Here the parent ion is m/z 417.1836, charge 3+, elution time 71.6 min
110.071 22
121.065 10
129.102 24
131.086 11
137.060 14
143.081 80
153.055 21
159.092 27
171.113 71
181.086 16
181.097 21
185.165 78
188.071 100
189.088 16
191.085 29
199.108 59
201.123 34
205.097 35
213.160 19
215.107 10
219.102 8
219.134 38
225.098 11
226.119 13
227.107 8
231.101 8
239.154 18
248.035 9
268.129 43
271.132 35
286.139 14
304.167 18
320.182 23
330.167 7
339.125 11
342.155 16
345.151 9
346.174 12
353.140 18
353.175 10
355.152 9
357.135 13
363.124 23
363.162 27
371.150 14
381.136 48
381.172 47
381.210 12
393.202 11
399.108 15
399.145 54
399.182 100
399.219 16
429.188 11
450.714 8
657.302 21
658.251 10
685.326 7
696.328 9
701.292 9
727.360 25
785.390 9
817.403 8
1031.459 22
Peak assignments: 205.097 (y1 +W), 342.155 (y2 +H), 429.188 (y3 +S), 657.302 (y5 +DL), 785.390 (y6 +K), 393.202 (y6^2+), 450.714 (y7^2+ +D), 1031.459 (y8 +M), 191.085 (a2), 110.071 (imm H), 159.092 (imm W)
Ranking:
#1 SMMDKDLSHW - high
Mods: none | Mass error: +1.8 ppm | Intensity explained: 14% | Backbone bonds with an ion: 7 of 9 | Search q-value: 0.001 | Source protein: Transport and Golgi organization protein 2 homolog (TANGO2, Q6ICL3) | Protein positions: 256-265 | Protein's organism: Homo sapiens | Measured neutral mass: 1248.529 Da | Order taken from the database: S1-M2, D6-L7

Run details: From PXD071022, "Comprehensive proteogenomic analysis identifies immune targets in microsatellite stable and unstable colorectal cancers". This sample is of Homo sapiens origin. Experimental condition: material: primary tumor tissue (large intestine); clinical group: colorectal adenocarcinoma; extract: HLA class I peptides (W6/32 immunoprecipitation). Protease: none. For these measurements the instrument was Orbitrap Ascend.